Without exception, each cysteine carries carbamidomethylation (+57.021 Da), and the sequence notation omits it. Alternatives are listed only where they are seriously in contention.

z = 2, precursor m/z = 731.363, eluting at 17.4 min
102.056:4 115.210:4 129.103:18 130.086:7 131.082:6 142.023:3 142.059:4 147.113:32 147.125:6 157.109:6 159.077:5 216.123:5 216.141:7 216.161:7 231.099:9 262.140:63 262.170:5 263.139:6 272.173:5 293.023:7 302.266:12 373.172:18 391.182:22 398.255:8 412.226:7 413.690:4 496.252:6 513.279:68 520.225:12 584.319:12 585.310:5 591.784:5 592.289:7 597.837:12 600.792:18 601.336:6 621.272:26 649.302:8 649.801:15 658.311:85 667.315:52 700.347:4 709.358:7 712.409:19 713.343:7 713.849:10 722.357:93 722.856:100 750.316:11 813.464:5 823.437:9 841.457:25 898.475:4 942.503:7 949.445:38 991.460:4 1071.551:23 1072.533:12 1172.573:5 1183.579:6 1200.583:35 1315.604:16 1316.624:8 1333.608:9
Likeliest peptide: RLQDAKETEEDK
Chance of being right: 0.99
Monoisotopic mass: 1460.7107 Da | Cleavages seen: 9 of 11 | Taxon: Ectocarpus siliculosus | Neutral mass: 1460.711 Da | Residues whose order the peaks leave open: R1-Q3
Identified fragments: [(147.113, "y1"), (262.140, "y2"), (391.182, "y3"), (520.225, "y4"), (621.272, "y5"), (750.316, "y6"), (949.445, "y8"), (398.255, "b3"), (513.279, "b4"), (584.319, "b5"), (712.409, "b6"), (841.457, "b7"), (942.503, "b8"), (1071.551, "b9"), (1200.583, "b10"), (600.792, "b10^2+"), (1315.604, "b11"), (658.311, "b11^2+"), (129.103, "y1-H2O"), (130.086, "y1-NH3"), (373.172, "y3-H2O"), (496.252, "b4-NH3"), (823.437, "b7-H2O"), (412.226, "b7-H2O^2+"), (1183.579, "b10-NH3"), (591.784, "b10-H2O^2+"), (592.289, "b10-NH3^2+"), (649.302, "b11-H2O^2+"), (649.801, "b11-NH3^2+"), (813.464, "a7"), (722.357, "p-H2O^2+"), (722.856, "p-NH3^2+"), (231.099, "int. ET"), (102.056, "Imm-E")]

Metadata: The sample originates from Ectocarpus siliculosus. Experimental condition: strain: Ec32; material: histones from isolated nuclei; extract: acid-extracted histones, SDS-PAGE gel band, protease digest. Proteins were cut into peptides with trypsin. Data were collected with HCD fragmentation on Q Exactive HF-X.